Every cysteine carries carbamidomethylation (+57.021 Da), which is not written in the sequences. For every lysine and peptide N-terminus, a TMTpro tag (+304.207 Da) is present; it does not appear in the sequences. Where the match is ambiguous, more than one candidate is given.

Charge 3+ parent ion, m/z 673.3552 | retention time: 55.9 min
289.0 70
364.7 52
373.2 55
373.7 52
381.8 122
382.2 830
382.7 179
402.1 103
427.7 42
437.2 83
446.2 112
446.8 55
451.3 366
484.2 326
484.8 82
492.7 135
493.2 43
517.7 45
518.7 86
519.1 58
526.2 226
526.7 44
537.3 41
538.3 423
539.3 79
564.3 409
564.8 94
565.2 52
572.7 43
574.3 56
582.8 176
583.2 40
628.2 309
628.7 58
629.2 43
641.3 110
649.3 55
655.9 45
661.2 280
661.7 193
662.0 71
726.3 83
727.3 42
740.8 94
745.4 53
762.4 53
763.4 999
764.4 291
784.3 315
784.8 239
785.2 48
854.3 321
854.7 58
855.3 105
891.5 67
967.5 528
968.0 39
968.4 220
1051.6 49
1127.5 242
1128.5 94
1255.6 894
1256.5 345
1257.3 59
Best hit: EEYQLCQPQSK
Confidence in the match: confident, 99%
Mods: only the fixed ones
Molecular formula: C75[13C]14H142N18[15N]4O28S
Theoretical neutral mass: 2017.0436 Da
Precursor mass error: +0.1 ppm
Marked peaks:
y4^2: 382.2
y5-H2O^2: 437.2
y5^2: 446.2
y1: 451.3
b5^2: 484.2
y6^2: 526.2
y2: 538.3
y2 M+1: 539.3
b6^2: 564.3
y7^2: 582.8
b7^2: 628.2
y3-NH3: 649.3
b3: 726.3
b3 M+1: 727.3
b9^2: 740.8
y4-H2O: 745.4
y4: 763.4
y4 M+1: 764.4
b10^2: 784.3
b4: 854.3
y5: 891.5
b5: 967.5
y6: 1051.6
b6: 1127.5
b6 M+1: 1128.5
b7: 1255.6
b7 M+1: 1256.5

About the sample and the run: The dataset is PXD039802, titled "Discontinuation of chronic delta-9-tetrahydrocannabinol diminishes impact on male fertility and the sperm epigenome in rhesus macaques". Source species: Macaca mulatta. The sample: run type: fraction series; material: seminal fluid; mixed conditions: pre-THC, moderate THC, heavy THC and post-discontinuation samples plus pooled reference. Proteins were cut into peptides with trypsin. The mass spectrometer was Orbitrap Fusion. The fragment scans are low resolution (about ±0.5 m/z).